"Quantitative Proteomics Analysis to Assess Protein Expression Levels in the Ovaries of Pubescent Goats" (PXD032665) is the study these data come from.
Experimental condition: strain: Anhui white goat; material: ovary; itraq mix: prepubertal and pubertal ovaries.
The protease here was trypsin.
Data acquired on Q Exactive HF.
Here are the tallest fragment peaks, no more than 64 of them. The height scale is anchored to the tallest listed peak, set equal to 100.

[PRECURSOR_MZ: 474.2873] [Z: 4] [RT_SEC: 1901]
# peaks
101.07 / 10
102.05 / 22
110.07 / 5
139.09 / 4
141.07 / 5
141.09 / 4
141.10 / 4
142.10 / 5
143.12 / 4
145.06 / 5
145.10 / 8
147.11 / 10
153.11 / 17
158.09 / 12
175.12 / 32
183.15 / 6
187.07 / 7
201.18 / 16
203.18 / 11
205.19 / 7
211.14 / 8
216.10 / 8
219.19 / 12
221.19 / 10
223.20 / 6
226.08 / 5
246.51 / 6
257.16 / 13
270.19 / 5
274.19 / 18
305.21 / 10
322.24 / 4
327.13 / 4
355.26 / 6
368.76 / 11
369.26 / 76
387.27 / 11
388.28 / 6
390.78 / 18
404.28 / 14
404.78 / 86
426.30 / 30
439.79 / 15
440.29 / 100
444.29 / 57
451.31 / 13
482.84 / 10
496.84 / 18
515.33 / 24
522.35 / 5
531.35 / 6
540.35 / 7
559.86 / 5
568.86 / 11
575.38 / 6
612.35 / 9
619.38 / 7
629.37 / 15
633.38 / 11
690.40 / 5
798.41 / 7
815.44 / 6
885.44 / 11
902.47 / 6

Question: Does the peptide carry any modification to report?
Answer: Yes, the peptide is modified: an iTRAQ 8-plex tag on the N-terminus and an iTRAQ 8-plex tag on K1.

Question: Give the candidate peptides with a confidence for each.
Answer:
1) (itraq8)-K(itraq8)AAISGENAGLVR - almost certain

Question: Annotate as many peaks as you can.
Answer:
- immonium E, 102.05
- internal SG, 145.06
- y_1-NH3, 158.09
- y_1, 175.12
- internal GE, 187.07
- y_2-NH3, 257.16
- y_2, 274.19
- intact tag, 305.21
- b_1²⁺, 369.26
- y_3, 387.27
- b_2²⁺, 404.78
- b_3²⁺, 440.29
- y_4, 444.29
- b_4²⁺, 496.84
- y_5, 515.33
- b_5-H2O²⁺, 531.35
- b_5²⁺, 540.35
- b_6-H2O²⁺, 559.86
- b_6²⁺, 568.86
- y_6-NH3, 612.35
- y_6, 629.37
- b_7²⁺, 633.38
- b_8²⁺, 690.40
- y_8-NH3, 798.41
- y_8, 815.44
- y_9-NH3, 885.44
- y_9, 902.47

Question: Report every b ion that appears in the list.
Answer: b1, b2, b3, b4, b5, b6, b7 and b8.

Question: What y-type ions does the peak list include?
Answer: y1, y2, y3, y4, y5, y6, y8 and y9.